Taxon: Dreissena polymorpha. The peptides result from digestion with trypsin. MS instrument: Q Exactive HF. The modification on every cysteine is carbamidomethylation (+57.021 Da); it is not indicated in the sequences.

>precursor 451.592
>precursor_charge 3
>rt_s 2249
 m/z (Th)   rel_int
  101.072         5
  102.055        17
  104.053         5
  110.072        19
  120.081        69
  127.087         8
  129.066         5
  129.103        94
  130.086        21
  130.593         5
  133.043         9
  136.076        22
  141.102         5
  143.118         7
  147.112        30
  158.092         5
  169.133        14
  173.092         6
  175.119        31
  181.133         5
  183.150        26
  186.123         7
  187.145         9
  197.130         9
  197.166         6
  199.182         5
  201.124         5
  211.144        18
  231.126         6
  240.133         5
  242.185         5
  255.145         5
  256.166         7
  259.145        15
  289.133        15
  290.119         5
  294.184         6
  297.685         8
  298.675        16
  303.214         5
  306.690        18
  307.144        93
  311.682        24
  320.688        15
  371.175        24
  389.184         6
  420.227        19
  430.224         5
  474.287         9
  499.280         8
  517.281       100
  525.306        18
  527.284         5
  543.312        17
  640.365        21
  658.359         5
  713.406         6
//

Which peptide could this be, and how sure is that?
LKEATPPVPLCK [confident, 99%]

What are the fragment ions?
imm. E: 102.055
y1-H2O: 129.103
y1-NH3: 130.086
imm. C(cam): 133.043
y1: 147.112
internal PV-CO: 169.133
internal AT: 173.092
internal PL-CO: 183.150
internal PV: 197.130
internal PL: 211.144
b2: 242.185
y4 2+: 259.145
y2-H2O: 289.133
y2-NH3: 290.119
internal PPV: 294.184
y2: 307.144
b6-H2O 2+: 311.682
b6 2+: 320.688
internal PLC: 371.175
y3: 420.227
y4: 517.281
b5-H2O: 525.306
b5: 543.312
b6: 640.365
y6: 713.406